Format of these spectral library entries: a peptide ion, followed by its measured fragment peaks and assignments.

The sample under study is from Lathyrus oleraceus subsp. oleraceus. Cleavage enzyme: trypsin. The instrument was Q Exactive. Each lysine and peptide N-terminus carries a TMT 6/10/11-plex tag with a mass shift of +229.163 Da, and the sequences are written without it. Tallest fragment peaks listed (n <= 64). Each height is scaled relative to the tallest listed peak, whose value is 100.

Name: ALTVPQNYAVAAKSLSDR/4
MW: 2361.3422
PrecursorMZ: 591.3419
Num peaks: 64
110.071 14
112.087 5 R-17 immonium
115.087 19
116.071 5
120.081 5
136.075 28 Y immonium
158.092 11 y1-17
173.150 5
175.119 71 y1
188.160 5
226.118 22 int(PQ)
230.170 57 whole tag
235.108 8 int(YA)
243.145 9
247.196 6
248.181 11
250.119 8 int(NY-28)
253.247 94
255.254 83
257.261 73
259.268 68
271.176 8
273.213 9 a1
278.113 9 int(NY)
301.207 29 b1
311.220 5
315.186 5
317.202 12
340.161 13 int(PQN)
349.151 8 int(NYA)
376.275 11
386.297 8 a2
387.271 5
395.239 7
402.292 6
414.291 37 b2
430.285 15
447.312 6
471.313 20
487.344 8 a3
497.328 38 b3-18
515.339 100 b3
543.370 17
546.855 7
570.381 7
575.398 6
577.406 10
586.413 11 a4
596.396 23 b4-18
614.407 63 b4
632.348 5
763.427 5
1005.581 24 y7
1025.584 5
1059.599 5 y8-17
1076.624 40 y8
1163.694 25
1175.693 37 y9
1181.708 42
1246.726 46 y10
1409.795 20 y11
1506.809 7 y12-17
1523.836 13 y12
1634.870 15 y13-17
How sure: firm

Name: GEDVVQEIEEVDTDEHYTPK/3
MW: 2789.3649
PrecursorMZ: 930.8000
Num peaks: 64
110.071 52 H immonium
136.076 3 Y immonium
175.119 7
186.153 4
211.108 3
215.139 6 int(EI-28)
221.103 5
223.155 3
228.135 5 int(VQ)
230.170 41 whole tag
241.082 9 int(EE-18)
243.134 6 int(EI)
245.077 3 int(ED)
249.098 7 int(EH-18)
253.248 64
255.253 43
258.108 12 int(QE)
259.093 6 int(EE)
259.268 23
267.109 8 int(EH)
273.135 7 int(HY-28)
287.191 4 b1
301.129 8 int(HY)
357.177 4 int(VQE)
372.177 3 int(EIE)
376.275 30 y1
382.137 4 int(DEH)
416.235 5 b2
427.219 3
430.172 5 int(EHY)
455.315 3 y2-18
459.274 5
472.325 4
473.295 5
473.329 100 y2
473.361 6
493.753 8
501.183 4
530.352 7
531.262 65 b3
550.296 4
574.377 27 y3
602.337 8 a4
630.330 64 b4
729.399 41 b5
737.440 18 y4
751.327 10
765.701 4
829.464 8 a6
857.455 28 b6
864.613 6
871.401 5
897.007 5
928.019 5
943.374 4
958.500 6 a7
986.499 65 b7
1093.553 4
1099.584 13 b8
1229.622 6
1317.852 5
1522.135 5
1860.012 12
2773.582 9
How sure: firm

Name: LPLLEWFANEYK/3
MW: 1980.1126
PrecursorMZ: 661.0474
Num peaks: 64
110.071 2
120.081 50 F immonium
132.081 8
136.076 6 Y immonium
142.065 2
159.092 85 W immonium
169.061 2
169.076 2
173.150 4
183.149 4 int(PL-28)
186.087 3 int(AN)
186.153 3
191.118 2
211.144 6 int(PL)
216.098 2 int(NE-28)
226.082 4 int(NE-18)
230.170 53 whole tag
234.128 2
243.133 3 int(LE)
244.093 3 int(NE)
244.112 2
253.249 50
255.251 42
257.260 22
259.271 17
298.120 2 int(EW-18)
306.159 4
315.259 17 a1
316.130 2 int(EW)
339.113 3
343.254 52 b1
359.248 2 y1-17
373.165 6
376.276 39 y1
386.259 3
423.656 3
440.307 6 b2
453.272 5 int(PLLE)
474.301 2
490.318 2
491.305 3
514.321 2
525.399 8 a3
539.339 41 y2
553.391 40 b3
577.352 6
589.320 6
633.894 2
638.482 7 a4
650.370 6 y3-18
666.475 35 b4
668.382 12 y3
702.407 4
765.398 6 y4-17
767.522 8 a5
782.425 14 y4
795.517 100 b5
836.434 6 y5-17
853.463 15 y5
855.611 3
953.602 7 a6
981.596 10 b6
1134.720 3
1684.423 3
How sure: firm

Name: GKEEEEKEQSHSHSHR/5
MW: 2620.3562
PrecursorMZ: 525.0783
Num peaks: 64
110.072 93 H immonium
112.087 17 R-17 immonium
115.087 8
116.071 10
136.076 18
158.092 18 y1-17
173.149 6
175.119 63 y1
175.156 7
179.093 9
188.160 9
197.104 10
200.102 5
225.098 33
230.170 91 whole tag
241.082 8
246.165 6
247.197 6
251.248 83
253.242 72
255.249 68
255.261 100
257.255 76
258.108 7
259.262 72
259.274 83
261.269 87
270.120 7
289.207 9
317.202 13
321.155 7
329.146 6
338.182 35
351.312 11
358.229 9
360.244 9
386.215 6
388.238 26
399.210 20 y3
405.266 6
411.177 6
437.773 9
451.771 7 b4^2
488.303 13
502.293 7
506.630 7 b7^3
515.777 9
516.298 34 b5^2
536.268 12 y4
580.815 7 b6^2
582.999 6
589.293 6
612.011 8
617.344 12
623.301 14 y5
645.339 32
744.408 12
872.421 6
874.432 9
893.443 11
947.342 6
1048.557 23
1177.649 17
1196.458 12
How sure: firm

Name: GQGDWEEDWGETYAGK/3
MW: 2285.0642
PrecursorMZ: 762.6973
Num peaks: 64
120.081 6
132.081 10
136.076 33 Y immonium
158.092 9
159.092 90 W immonium
170.060 8
173.150 5
175.119 28
186.153 4
187.071 5 int(GE)
187.086 4
195.076 4
200.092 9
213.087 13
227.066 5
227.081 5
230.170 47 whole tag
237.123 16
241.082 8
249.160 5
253.248 95
255.252 69
257.263 36
259.268 24
270.109 9 int(GET-18)
274.119 6 int(DW-28)
284.103 4
287.193 8 b1
288.119 4 int(GET)
302.113 4 int(DW)
313.175 48
321.156 15
338.182 6
343.253 5
347.167 8
376.275 20 y1
387.255 4 a2
411.177 4
415.250 12 b2
426.260 10
433.297 86 y2
434.240 9
472.273 5 b3
474.296 5
504.334 82 y3
515.314 4
519.218 7
587.298 100 b4
637.360 8
663.418 21
667.397 36 y4
708.395 4
745.376 10
768.444 23 y5
773.376 37 b5
837.437 6
874.427 10 a6
902.420 29 b6
954.508 11 y7
1031.462 17 b7
1128.482 10 b8-18
1146.490 84 b8
1260.531 4
1389.594 8 b10
How sure: firm